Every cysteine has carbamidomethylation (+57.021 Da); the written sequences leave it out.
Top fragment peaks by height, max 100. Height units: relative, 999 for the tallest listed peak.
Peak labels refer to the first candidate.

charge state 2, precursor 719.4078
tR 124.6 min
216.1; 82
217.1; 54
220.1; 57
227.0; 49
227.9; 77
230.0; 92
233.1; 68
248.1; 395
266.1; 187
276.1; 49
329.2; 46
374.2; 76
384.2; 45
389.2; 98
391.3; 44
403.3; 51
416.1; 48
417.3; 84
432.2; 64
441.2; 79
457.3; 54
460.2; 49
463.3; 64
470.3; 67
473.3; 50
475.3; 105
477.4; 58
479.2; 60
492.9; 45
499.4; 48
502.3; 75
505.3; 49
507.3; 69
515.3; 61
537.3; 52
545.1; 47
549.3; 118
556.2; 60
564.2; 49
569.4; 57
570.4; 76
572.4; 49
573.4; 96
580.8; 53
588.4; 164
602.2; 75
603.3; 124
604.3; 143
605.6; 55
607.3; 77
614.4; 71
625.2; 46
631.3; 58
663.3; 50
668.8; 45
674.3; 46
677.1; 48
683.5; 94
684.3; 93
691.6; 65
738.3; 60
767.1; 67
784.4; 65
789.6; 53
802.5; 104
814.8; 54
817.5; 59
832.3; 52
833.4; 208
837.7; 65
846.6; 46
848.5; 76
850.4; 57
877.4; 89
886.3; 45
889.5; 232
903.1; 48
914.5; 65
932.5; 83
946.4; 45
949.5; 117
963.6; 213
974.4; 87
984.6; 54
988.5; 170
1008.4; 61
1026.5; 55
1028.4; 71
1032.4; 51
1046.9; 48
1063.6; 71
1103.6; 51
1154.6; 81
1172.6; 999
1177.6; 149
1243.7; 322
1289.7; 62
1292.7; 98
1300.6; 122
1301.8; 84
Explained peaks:
  374.2 y3
  475.3 y4
  588.4 y5
  802.5 y7
  889.5 y8
  988.5 y9
  1172.6 y11
  1243.7 y12
  1300.6 y13
  266.1 b3
  549.3 b6
  850.4 b9
  963.6 b10
  457.3 y4-H2O
  570.4 y5-H2O
  683.5 y6-H2O
  784.4 y7-H2O
  1154.6 y11-H2O
  248.1 b3-H2O
  432.2 b5-H2O
  832.3 b9-H2O
  1301.8 y13 isotope
Rank 1: HGAPSVSTILTNIK 99%
PTMs: none
Molecular formula: C63H108N18O20
Calculated mass: 1436.7987 Da
Precursor error: +1.6 ppm
Bond coverage: 9 of 13
Residues whose order the peaks leave open: P4-S5, T8-I9, N12-K14

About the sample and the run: The sample was sourced from Leishmania donovani. Sample conditions: strain: HU3; material: promastigote cells; time: mid-logarithmic growth phase; medium: RPMI with 10% fetal bovine serum and hemin. Cleaved with trypsin. Instrument for these spectra: LTQ Orbitrap Velos. Fragments were measured at unit resolution, so match them within 0.5 m/z.